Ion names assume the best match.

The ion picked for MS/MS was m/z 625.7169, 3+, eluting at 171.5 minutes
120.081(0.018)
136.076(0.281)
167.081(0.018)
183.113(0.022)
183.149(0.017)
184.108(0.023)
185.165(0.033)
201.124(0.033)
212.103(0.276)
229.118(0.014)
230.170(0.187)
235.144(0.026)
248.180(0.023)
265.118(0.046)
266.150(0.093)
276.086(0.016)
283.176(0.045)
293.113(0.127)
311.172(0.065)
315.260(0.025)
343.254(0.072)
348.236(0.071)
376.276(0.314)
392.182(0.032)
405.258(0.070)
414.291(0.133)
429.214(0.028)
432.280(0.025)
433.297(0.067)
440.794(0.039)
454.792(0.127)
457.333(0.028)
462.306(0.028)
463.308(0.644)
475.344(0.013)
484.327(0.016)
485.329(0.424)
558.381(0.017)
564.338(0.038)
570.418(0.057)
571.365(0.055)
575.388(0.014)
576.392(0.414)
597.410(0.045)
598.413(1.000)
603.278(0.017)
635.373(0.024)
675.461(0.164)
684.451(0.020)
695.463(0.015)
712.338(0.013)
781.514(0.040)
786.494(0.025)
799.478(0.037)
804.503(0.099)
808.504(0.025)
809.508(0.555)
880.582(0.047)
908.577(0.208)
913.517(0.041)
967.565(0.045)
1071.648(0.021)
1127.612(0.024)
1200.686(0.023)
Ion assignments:
y1 +K(tmt)	376.276
y2 +S	463.308
y3 +I	576.392
y4 +V	675.461
y5 +E	804.503
y6 +Y	967.565
b1 +(tmt)-L	343.254
b2 +A	414.291
b3 +A	485.329
b4 +L	598.413
b5 +P	695.463
b6 +N	809.508
b7 +V	908.577
b8 +Y	1071.648
b9 +E	1200.686
y3-H2O	558.381
y5-H2O	786.494
a1	315.260
a3	457.333
a4	570.418
a6	781.514
a7	880.582
int. IS-H2O	183.113
int. PN-CO	184.108
int. IS	201.124
int. PN	212.103
int. EV	229.118
int. YE-CO	265.118
int. YE	293.113
int. PNV	311.172
int. VYE	392.182
int. PNVYE	603.278
immonium Y	136.076
intact tag	230.170
Leading candidate: (tmt)-LAALPNVYEVISK(tmt), probability 99%
Theoretical neutral mass: 1874.1283 Da; Precursor mass error: +0.3 ppm; Share of listed intensity explained: 83%; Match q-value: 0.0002; Neutral mass: 1874.129 Da; Residues whose order the peaks leave open: none
Probable second peptide in the scan: (tmt)-ILDIDNVDLAMGK(tmt), 3+, precursor 625.69. Ions: y2 433.297, y3 564.338, b3 571.365, y4 635.373, b4 684.451, b5 799.478, b6 913.517, b8 1127.612

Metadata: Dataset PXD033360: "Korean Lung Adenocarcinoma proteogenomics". The biological material was derived from Homo sapiens. Conditions of this sample: material: lung tissue; clinical group: never-smoker lung adenocarcinoma without EGFR or ALK alteration; extract: tryptic peptides, high-pH reversed-phase fraction, global proteome; fraction: 24. Protein digestion was performed with trypsin. MS2 spectra: HCD, acquired on Q Exactive.